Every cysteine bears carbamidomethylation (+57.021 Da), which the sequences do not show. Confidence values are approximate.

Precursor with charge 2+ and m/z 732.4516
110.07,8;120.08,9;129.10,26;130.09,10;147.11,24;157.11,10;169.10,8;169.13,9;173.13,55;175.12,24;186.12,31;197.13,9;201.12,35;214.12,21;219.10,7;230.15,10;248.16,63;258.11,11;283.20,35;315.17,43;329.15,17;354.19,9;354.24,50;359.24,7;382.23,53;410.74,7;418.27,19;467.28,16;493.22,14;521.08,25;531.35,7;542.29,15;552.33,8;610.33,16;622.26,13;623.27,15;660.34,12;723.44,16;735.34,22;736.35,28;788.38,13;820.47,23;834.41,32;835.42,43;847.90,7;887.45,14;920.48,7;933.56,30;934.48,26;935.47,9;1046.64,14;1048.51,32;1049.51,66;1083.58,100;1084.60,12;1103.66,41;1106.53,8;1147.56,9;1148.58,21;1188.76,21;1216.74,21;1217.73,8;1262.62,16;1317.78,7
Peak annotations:
ion	m/z
y1-H2O	129.10
y1-NH3	130.09
y1	147.11
y2-H2O	230.15
y2	248.16
b7²⁺	354.19
b8²⁺	410.74
y4	418.27
b9²⁺	467.28
y5	531.35
b11²⁺	552.33
b6	610.33
precursor-H2O²⁺	723.44
b8	820.47
b9	933.56
b10	1046.64
b11	1103.66
b12	1216.74
b13	1317.78
Putative IDs:
1. RPAVGEPLLLGITK - 0.99
Modified residues: none
Theoretical neutral mass: 1462.8871 Da
Intensity explained: 26%
Residues whose order the peaks leave open: R1-E6

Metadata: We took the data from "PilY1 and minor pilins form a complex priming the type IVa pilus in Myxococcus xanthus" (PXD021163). Sample organism: Myxococcus xanthus DK 1622. The sample: strain: DK1622 derivative. Digestion: trypsin. Instrument = Q Exactive.